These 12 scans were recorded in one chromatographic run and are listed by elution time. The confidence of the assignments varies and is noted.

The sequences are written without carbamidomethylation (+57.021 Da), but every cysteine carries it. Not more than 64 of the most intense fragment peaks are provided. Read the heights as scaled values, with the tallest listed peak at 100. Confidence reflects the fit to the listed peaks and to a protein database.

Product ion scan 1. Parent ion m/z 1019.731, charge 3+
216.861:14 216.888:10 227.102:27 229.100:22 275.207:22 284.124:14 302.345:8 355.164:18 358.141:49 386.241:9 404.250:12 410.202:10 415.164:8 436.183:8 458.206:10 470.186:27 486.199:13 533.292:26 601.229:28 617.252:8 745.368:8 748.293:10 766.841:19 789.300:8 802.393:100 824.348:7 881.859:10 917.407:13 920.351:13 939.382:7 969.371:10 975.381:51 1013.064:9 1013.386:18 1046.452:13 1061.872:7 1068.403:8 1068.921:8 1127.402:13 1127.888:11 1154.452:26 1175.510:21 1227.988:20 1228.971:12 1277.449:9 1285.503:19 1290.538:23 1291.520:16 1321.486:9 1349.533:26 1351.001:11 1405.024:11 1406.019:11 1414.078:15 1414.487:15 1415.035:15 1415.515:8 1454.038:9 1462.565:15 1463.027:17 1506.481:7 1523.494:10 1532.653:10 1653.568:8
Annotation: 802.393 -> y7 | 975.381 -> y26+++ | 358.141 -> b3 | 601.229 -> b6 | 470.186 -> internal PEGAD | 227.102 -> internal PE | 1349.533 -> y24++ | 533.292 -> y4 | 1154.452 -> y20++ | 1290.538 -> y11 | 275.207 -> y2 | 229.100 -> b2 | 1175.510 -> y10 | 1227.988 -> y21++ | 766.841 -> y13++ | 1285.503 -> y22++ | 1013.386 -> precursor-NH3+++ | 1462.565 -> y26++ | 284.124 -> internal PEG | 1127.402 -> b20++ | 486.199 -> b5 | 1046.452 -> y9 | 917.407 -> y8 | 920.351 -> b9 | 404.250 -> y3 | 1405.024 -> y25-H2O++ | 458.206 -> a5 | 1523.494 -> b14 | 1532.653 -> y13 | 748.293 -> b7 | 881.859 -> y15++ | 1013.064 -> precursor-H2O+++ | 386.241 -> y3-H2O | 1454.038 -> y26-NH3++ | 745.368 -> y6 | 1068.403 -> y18++ | 617.252 -> internal PEGADF | 415.164 -> b4 | 824.348 -> y14++ | 939.382 -> y16++
Ranked matches: {"MPEGADFGDEEDDDNKDEEDGPDEEKK with an M+2 precursor": "99%"}
Calculated mass: 3054.1680 Da

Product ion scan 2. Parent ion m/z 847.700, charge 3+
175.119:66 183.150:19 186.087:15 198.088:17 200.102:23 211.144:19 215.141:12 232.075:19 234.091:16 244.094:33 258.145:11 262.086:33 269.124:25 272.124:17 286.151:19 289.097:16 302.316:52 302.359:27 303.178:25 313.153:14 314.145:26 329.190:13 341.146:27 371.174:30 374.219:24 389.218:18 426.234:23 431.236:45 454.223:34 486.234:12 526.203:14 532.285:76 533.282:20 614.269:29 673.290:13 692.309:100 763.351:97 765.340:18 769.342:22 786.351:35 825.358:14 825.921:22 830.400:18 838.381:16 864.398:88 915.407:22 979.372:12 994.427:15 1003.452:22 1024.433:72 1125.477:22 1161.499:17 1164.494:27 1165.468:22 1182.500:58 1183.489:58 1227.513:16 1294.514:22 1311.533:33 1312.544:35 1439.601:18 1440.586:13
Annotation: 692.309 -> y6 | 763.351 -> y7 | 864.398 -> y8 | 532.285 -> y5 | 1024.433 -> y9 | 175.119 -> y1 | 1182.500 -> y11 | 431.236 -> y4 | 786.351 -> b8 | 1312.544 -> y12 isotope | 454.223 -> b5 | 244.094 -> b3 | 262.086 -> internal CT | 1311.533 -> y12 | 371.174 -> internal PLC | 614.269 -> b6 | 341.146 -> b4 | 1164.494 -> y11-H2O | 314.145 -> internal NAQ | 303.178 -> y2 | 374.219 -> y3 | 426.234 -> a5 | 200.102 -> internal AQ | 1294.514 -> y12-NH3 | 1125.477 -> y10 | 1165.468 -> y11-NH3 | 286.151 -> y2-NH3 | 183.150 -> internal PL-CO | 211.144 -> internal PL | 232.075 -> internal AC | 1439.601 -> y13 | 234.091 -> internal CT-CO | 186.087 -> internal AN | 313.153 -> a4 | 825.358 -> b9-H2O
Ranked matches: {"GDAPLCTAGANAQEGTCTACTGAQR with an M+3 precursor": "98%"}
Calculated mass: 2537.0693 Da

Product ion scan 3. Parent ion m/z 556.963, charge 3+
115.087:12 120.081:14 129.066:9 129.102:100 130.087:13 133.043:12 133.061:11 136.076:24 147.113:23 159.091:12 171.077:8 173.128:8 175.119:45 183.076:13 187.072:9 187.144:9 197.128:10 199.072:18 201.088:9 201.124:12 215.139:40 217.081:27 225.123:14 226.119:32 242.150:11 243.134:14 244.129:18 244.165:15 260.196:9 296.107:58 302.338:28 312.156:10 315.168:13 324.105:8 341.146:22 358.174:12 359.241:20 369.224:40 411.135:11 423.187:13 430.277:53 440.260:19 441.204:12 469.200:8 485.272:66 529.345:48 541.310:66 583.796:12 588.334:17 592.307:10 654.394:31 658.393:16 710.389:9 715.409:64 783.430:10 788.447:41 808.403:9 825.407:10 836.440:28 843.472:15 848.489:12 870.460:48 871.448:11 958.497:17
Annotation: 485.272 -> b5 | 715.409 -> y7 | 430.277 -> y4 | 529.345 -> y5 | 175.119 -> y1 | 226.119 -> b2-H2O | 341.146 -> internal PQD | 359.241 -> y3 | 244.129 -> b2 | 958.497 -> y9 | 658.393 -> y6 | 843.472 -> y8 | 583.796 -> y11-NH3++ | 242.150 -> internal LGA | 825.407 -> b8 | 592.307 -> y11++ | 710.389 -> b7
Ranked matches: {"KDLGAPQDQGEVAALR with an M+1 precursor": "99%"}
Calculated mass: 1666.8638 Da

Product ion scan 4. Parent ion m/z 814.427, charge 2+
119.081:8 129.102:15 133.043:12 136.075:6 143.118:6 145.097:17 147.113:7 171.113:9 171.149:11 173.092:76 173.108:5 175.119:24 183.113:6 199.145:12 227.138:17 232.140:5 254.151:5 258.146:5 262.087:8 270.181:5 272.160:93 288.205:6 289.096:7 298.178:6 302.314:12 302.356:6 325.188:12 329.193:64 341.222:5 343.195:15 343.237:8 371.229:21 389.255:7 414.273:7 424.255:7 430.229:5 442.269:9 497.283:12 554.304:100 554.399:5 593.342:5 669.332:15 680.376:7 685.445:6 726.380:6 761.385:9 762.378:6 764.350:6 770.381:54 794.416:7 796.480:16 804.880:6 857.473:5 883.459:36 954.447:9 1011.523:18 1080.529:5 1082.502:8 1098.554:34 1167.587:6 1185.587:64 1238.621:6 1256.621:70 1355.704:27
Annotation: 554.304 -> y6 | 272.160 -> b3 | 173.092 -> b2 | 1256.621 -> y13 | 329.193 -> y3 | 1185.587 -> y12 | 770.381 -> y8 | 883.459 -> y9 | 1098.554 -> y11 | 175.119 -> y1 | 371.229 -> b4 | 1011.523 -> y10 | 145.097 -> a2 | 669.332 -> y7 | 343.195 -> internal QIT | 325.188 -> internal QIT-H2O | 199.145 -> internal VV | 497.283 -> y5 | 171.149 -> internal VV-CO | 171.113 -> internal AV | 442.269 -> b5 | 343.237 -> a4 | 414.273 -> a5 | 424.255 -> b5-H2O | 1238.621 -> y13-H2O | 143.118 -> internal AV-CO | 726.380 -> b8-H2O | 258.146 -> internal VAS | 430.229 -> internal SQIT | 857.473 -> b9 | 232.140 -> y2 | 270.181 -> internal AVV | 254.151 -> b3-H2O
Ranked matches: {"TAVVASSQITDGPAPGR with an M+1 precursor": "99%"}
Calculated mass: 1625.8373 Da

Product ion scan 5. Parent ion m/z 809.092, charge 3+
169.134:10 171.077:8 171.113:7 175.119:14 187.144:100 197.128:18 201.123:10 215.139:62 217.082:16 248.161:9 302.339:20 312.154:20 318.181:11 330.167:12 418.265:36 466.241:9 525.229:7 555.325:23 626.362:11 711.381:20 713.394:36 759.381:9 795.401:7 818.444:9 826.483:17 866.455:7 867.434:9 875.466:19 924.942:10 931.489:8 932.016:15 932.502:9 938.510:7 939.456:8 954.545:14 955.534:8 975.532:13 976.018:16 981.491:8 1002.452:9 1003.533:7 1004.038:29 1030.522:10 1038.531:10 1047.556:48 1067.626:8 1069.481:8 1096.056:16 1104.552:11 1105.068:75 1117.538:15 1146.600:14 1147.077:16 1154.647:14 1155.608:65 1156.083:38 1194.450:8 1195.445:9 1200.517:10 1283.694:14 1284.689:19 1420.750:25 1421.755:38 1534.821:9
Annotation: 187.144 -> a2 | 1105.068 -> y21++ | 215.139 -> b2 | 1047.556 -> y20++ | 1421.755 -> y13 isotope | 418.265 -> y4 | 713.394 -> y7 | 1004.038 -> y19++ | 1420.750 -> y13 | 555.325 -> y5 | 312.154 -> b3-H2O | 875.466 -> y16++ | 1284.689 -> y12 isotope | 197.128 -> b2-H2O | 826.483 -> y8 | 1096.056 -> y21-H2O++ | 217.082 -> internal TD | 1147.077 -> y22-NH3++ | 932.016 -> y17++ | 1154.647 -> y11 | 1283.694 -> y12 | 954.545 -> y9 | 975.532 -> y18++ | 330.167 -> b3 | 626.362 -> y6 | 201.123 -> y4-NH3++ | 1038.531 -> y20-H2O++ | 248.161 -> y2 | 1067.626 -> y10 | 866.455 -> y16-H2O++ | 171.113 -> internal GI
Ranked matches: {"ITDSGSLN(deam)TLHESLQISAHGITK with an M+2 precursor": "90%"}
Calculated mass: 2422.2340 Da

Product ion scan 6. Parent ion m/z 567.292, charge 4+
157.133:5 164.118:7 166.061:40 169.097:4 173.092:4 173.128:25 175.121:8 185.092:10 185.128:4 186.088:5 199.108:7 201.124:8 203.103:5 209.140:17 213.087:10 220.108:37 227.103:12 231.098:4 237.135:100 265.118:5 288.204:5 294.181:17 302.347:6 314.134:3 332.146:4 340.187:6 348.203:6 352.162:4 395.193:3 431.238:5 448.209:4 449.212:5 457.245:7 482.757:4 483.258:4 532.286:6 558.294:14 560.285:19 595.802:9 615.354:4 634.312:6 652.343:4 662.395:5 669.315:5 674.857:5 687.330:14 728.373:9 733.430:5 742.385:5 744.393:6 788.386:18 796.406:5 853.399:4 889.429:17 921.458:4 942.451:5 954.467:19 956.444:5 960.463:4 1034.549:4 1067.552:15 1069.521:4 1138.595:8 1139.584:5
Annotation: 237.135 -> b2 | 560.285 -> internal PDPLH | 788.386 -> y6 | 209.140 -> a2 | 294.181 -> y2 | 889.429 -> y7 | 687.330 -> y5 | 558.294 -> y4 | 595.802 -> b11++ | 457.245 -> y3 | 348.203 -> internal PLH | 340.187 -> internal PEL | 449.212 -> b4 | 942.451 -> y8-H2O | 796.406 -> b7 | 669.315 -> y5-H2O | 960.463 -> y8 | 652.343 -> b12++ | 483.258 -> b9++ isotope | 332.146 -> internal TTE | 482.757 -> b9++ | 314.134 -> internal TTE-H2O | 395.193 -> internal PAPE
Ranked matches: {"VHPDPLHPAPELATTETYFK with an M+3 precursor": "99%"}
Calculated mass: 2262.1321 Da

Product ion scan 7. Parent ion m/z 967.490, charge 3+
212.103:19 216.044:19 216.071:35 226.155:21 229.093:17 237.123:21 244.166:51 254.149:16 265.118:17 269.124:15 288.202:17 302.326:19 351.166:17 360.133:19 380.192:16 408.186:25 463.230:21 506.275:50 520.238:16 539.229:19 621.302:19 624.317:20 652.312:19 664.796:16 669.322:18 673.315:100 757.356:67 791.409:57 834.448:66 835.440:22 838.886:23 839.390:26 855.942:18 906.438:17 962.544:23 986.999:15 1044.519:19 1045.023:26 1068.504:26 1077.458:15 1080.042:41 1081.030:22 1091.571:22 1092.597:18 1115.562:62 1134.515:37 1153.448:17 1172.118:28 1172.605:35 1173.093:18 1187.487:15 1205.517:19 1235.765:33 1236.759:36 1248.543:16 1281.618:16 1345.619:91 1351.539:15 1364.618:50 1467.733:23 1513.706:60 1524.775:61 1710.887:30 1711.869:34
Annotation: 834.448 -> y7 | 1115.562 -> y21++ | 1524.775 -> y14 | 244.166 -> y2 | 1080.042 -> y20++ | 1710.887 -> y16 | 1172.118 -> y22++ | 1045.023 -> y19++ isotope | 1467.733 -> y13 | 962.544 -> y8 | 1091.571 -> y9 | 226.155 -> y2-H2O | 539.229 -> b6-NH3 | 652.312 -> b7-NH3 | 360.133 -> b4 | 1044.519 -> y19++ | 855.942 -> y16++ | 254.149 -> internal GPV | 269.124 -> internal NGP | 986.999 -> y18++
Ranked matches: {"GMNGPVIAADYVSVGGGYVEKPEHNLPK with an M+2 precursor": "90%"}
Calculated mass: 2897.4382 Da

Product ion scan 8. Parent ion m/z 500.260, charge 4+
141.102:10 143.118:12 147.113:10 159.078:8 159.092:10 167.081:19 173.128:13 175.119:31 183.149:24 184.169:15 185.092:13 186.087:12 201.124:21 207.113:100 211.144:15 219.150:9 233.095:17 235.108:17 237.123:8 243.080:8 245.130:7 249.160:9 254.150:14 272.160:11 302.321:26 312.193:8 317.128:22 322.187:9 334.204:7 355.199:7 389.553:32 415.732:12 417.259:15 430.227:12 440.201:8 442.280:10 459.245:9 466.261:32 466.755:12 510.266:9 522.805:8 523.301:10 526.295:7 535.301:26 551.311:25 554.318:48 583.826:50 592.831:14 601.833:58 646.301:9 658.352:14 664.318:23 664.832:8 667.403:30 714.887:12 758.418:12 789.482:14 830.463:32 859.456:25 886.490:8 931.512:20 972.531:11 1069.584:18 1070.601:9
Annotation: 207.113 -> a2 | 601.833 -> y10++ | 554.318 -> y4 | 830.463 -> y6 | 466.261 -> y7++ | 175.119 -> y1 | 667.403 -> y5 | 551.311 -> y9++ | 664.318 -> b6 | 317.128 -> internal MGQ | 931.512 -> y7 | 235.108 -> b2 | 233.095 -> internal MT | 417.259 -> y3 | 658.352 -> y11-H2O++ | 592.831 -> y10-H2O++ | 254.150 -> internal TGL-H2O | 714.887 -> y12-H2O++ | 415.732 -> y6++ | 186.087 -> internal GQ | 272.160 -> internal TGL | 646.301 -> b6-H2O | 159.078 -> internal TG | 522.805 -> y8++ | 245.130 -> internal LM | 334.204 -> y5++
Ranked matches: {"SFMGQLMTGLTYIHNKR with an M+1 precursor": "99%"}
Calculated mass: 1996.0023 Da

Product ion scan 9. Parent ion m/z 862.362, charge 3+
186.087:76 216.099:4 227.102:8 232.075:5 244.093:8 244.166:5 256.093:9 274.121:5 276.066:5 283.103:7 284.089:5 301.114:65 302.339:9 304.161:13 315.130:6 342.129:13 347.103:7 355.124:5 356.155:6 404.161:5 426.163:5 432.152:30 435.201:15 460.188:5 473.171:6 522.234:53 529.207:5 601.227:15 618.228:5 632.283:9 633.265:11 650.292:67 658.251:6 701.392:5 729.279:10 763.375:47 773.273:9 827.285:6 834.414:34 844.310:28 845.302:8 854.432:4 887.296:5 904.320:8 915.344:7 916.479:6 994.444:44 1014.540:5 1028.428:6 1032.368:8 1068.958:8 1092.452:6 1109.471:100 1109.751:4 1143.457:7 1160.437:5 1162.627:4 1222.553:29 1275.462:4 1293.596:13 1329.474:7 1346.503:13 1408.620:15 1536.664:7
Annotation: 1109.471 -> y9 | 186.087 -> b2 | 650.292 -> y5 | 301.114 -> b3 | 522.234 -> y4 | 763.375 -> y6 | 994.444 -> y8 | 834.414 -> y7 | 432.152 -> b4 | 1222.553 -> y10 | 435.201 -> y3 | 1408.620 -> y12 | 342.129 -> internal PED | 1293.596 -> y11 | 304.161 -> y2 | 633.265 -> y5-NH3 | 773.273 -> b7 | 632.283 -> y5-H2O | 244.093 -> internal QD | 227.102 -> internal PE | 347.103 -> internal DCA | 283.103 -> b3-H2O | 1536.664 -> y13 | 1028.428 -> y17++ | 473.171 -> internal DMPE | 1092.452 -> y9-NH3 | 315.130 -> internal QDA | 658.251 -> b6 | 276.066 -> internal DC | 232.075 -> internal CA | 404.161 -> a4 | 460.188 -> internal AIDC | 284.089 -> b3-NH3 | 529.207 -> b5 | 216.099 -> internal QS
Ranked matches: {"NADMPEDM(ox)QQDAIDCAIQSMER with an M+1 precursor": "90%"}
Calculated mass: 2583.0346 Da

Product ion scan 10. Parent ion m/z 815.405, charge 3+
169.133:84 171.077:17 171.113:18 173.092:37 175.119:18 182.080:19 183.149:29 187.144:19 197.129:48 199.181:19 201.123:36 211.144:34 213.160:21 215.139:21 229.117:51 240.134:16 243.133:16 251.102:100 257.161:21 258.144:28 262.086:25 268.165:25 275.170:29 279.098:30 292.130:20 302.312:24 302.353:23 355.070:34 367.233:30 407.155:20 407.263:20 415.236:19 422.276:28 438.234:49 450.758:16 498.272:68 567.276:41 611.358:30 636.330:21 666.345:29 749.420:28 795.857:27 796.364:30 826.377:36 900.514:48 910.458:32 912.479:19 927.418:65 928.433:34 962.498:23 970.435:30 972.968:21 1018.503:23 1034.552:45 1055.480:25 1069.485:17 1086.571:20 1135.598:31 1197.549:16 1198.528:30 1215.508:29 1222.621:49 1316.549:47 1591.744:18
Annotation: 498.272 -> b5 | 927.418 -> y7 | 438.234 -> y3 | 1316.549 -> y10 | 567.276 -> y4 | 826.377 -> y6 | 611.358 -> internal PVPLGF | 367.233 -> internal VPLG | 666.345 -> y5 | 275.170 -> y2 | 1215.508 -> y9 | 258.144 -> y2-NH3 | 268.165 -> internal PLG | 1055.480 -> y8 | 972.968 -> y16++ | 257.161 -> y2-H2O | 407.263 -> internal PVPL | 415.236 -> internal PLGF | 171.113 -> b2
Ranked matches: {"LGMPVPLGFTITCQTCVEYQK with an M+2 precursor": "99%"}
Calculated mass: 2441.1793 Da

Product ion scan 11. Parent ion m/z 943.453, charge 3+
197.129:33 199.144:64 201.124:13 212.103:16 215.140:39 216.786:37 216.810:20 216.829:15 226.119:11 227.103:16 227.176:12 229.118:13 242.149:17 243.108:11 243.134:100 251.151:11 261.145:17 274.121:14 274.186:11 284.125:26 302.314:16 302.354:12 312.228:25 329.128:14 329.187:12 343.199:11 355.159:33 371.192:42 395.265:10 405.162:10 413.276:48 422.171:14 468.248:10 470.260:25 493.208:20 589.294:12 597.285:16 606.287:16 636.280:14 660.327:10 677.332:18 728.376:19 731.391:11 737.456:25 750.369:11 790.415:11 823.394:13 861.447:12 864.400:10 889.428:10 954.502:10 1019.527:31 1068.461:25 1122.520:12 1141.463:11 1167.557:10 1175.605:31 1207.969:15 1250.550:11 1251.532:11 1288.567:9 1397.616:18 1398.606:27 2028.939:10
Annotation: 1175.605 -> y12 | 1019.527 -> y10 | 493.208 -> y4 | 677.332 -> y6 | 606.287 -> y5 | 274.121 -> b2 | 422.171 -> y3 | 861.447 -> y8 | 790.415 -> y7 | 405.162 -> b3
Ranked matches: {"LCMYANGTTLGADNGIGVSAALAIACDK with an M+1 precursor": "70%", "LCMYAN(deam)GTTLGADNGIGVSAALAIACDK": "10%", "LCMYANGTTLGADN(deam)GIGVSAALAIACDK": "10%"}
The extra dalton could be deamidation or an isotope peak.

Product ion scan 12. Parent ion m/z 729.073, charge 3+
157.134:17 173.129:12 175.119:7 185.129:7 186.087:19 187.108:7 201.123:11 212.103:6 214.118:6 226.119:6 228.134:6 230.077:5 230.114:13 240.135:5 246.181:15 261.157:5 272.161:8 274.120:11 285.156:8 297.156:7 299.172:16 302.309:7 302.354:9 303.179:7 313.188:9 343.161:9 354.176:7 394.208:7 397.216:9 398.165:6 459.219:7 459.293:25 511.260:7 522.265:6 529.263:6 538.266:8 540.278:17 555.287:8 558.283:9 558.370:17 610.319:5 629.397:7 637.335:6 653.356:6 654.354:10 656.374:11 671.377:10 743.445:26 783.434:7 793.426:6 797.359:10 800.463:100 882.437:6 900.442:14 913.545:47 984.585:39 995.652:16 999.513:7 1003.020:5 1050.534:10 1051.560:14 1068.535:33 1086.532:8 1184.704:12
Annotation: 800.463 -> y8 | 913.545 -> y9 | 984.585 -> y10 | 1068.535 -> b11-H2O | 743.445 -> y7 | 459.293 -> y4 | 186.087 -> internal NA | 540.278 -> b6-H2O | 157.134 -> internal IA-CO | 246.181 -> y2 | 900.442 -> b9 | 230.114 -> internal TQ | 173.129 -> y3++ | 1184.704 -> y12 | 201.123 -> internal SI | 671.377 -> b7 | 654.354 -> b7-NH3 | 313.188 -> internal VNV | 558.283 -> b6 | 343.161 -> internal LND | 272.161 -> internal SIA | 1086.532 -> b11 | 285.156 -> internal IGN | 783.434 -> y8-NH3 | 629.397 -> y6 | 354.176 -> b4-H2O | 187.108 -> internal SV | 185.129 -> internal IA | 459.219 -> b5 | 999.513 -> b10 | 882.437 -> b9-H2O | 228.134 -> internal LN | 653.356 -> b7-H2O | 214.118 -> internal VN | 226.119 -> b3-H2O | 212.103 -> internal TQ-H2O | 230.077 -> internal ND
Ranked matches: {"AATQSVLNDVSIAIGNAVNVVK with an M+2 precursor": "99%"}
Calculated mass: 2182.1957 Da

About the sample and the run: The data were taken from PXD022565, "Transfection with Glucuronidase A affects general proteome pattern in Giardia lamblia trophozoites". The sample comes from Giardia duodenalis assemblage B. Recorded for this sample: strain: WBC6; material: trophozoites; genotype: wild type (untransfected); medium: modified TYI-S-33. Proteolysis: trypsin. Mass spectrometer Q Exactive HF, fragmentation HCD.